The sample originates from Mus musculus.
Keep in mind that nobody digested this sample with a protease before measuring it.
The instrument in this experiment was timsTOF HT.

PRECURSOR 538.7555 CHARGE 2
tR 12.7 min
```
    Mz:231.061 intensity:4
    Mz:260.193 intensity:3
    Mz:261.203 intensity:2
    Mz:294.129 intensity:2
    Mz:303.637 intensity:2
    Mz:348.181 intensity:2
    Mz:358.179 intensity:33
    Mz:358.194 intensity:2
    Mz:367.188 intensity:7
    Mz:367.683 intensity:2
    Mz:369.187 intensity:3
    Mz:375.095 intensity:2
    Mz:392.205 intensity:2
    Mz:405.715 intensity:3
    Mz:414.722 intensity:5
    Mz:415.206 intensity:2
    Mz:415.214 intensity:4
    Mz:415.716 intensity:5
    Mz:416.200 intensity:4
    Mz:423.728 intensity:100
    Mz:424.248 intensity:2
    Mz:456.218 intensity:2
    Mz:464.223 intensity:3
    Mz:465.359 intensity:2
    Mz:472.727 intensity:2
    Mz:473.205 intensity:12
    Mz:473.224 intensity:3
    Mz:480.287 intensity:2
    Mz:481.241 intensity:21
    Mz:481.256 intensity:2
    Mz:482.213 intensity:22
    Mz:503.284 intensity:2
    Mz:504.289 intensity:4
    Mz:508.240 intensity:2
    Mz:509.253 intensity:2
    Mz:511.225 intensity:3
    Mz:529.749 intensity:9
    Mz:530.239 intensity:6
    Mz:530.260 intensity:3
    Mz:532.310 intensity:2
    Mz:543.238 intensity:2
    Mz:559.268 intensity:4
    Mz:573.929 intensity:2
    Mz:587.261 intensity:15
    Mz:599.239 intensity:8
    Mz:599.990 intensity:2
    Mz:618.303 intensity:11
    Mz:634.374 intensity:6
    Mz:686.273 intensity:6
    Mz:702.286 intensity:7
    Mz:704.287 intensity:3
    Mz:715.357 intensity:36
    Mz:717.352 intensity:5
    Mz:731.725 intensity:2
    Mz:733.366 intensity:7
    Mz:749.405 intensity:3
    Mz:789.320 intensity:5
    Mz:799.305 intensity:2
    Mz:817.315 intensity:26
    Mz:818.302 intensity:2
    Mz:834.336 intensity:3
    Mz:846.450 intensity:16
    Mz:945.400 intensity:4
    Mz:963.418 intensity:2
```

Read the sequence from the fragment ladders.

The precursor at m/z 538.7555, charge 2+, has a neutral mass of 1075.496 Da.

y series, reading in from the C-terminus, initial value water plus a proton (19.018):
y2 260.193: +241.175 = tentatively K + L/I, order unknown
y? 634.374: +374.181 = a gap of unknown composition
y? 749.405: +115.031 = D
y? 846.450: +97.045 = P
Subtract the last y ion from the whole peptide (MH+): 230.05 = perhaps D + D

b ions in order from the N-terminus, measured from a proton (1.007):
b2 231.061: +230.054 = perhaps D + D
b? 599.239: +368.178 = a gap of unknown composition
b? 686.273: +87.034 = S
b? 817.315: +131.042 = M
b? 945.400: +128.085 = K
From the last b ion to the whole peptide (MH+ - H2O): 113.09 = L/I

Between the cleavages of b 599.239 and y 634.374, by the precursor mass: 156.10 = R

Sequence with mass gaps: <230.054>PDRSMKL. L = Leu or Ile.

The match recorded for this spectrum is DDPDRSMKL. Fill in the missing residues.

230.054: DD, 230.054 by calculation
Calculated mass 1075.497 Da; observed 1075.496 Da.

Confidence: 99%
Fragment ions: 231.061: b2, 260.193: y2, 369.187: internal-PDR, 414.722: y7-H2O++, 415.214: y7-NH3++, 423.728: y7++, 456.218: internal-PDRS, 472.727: y8-NH3++, 473.205: b8++, 481.241: y8++, 529.749: prec-H2O++, 530.239: prec-NH3++, 587.261: internal-PDRSM, 599.239: b5, 634.374: y5, 686.273: b6, 715.357: internal-PDRSMK, 749.405: y6, 789.320: a7, 799.305: b7-H2O, 817.315: b7, 846.450: y7, 945.400: b8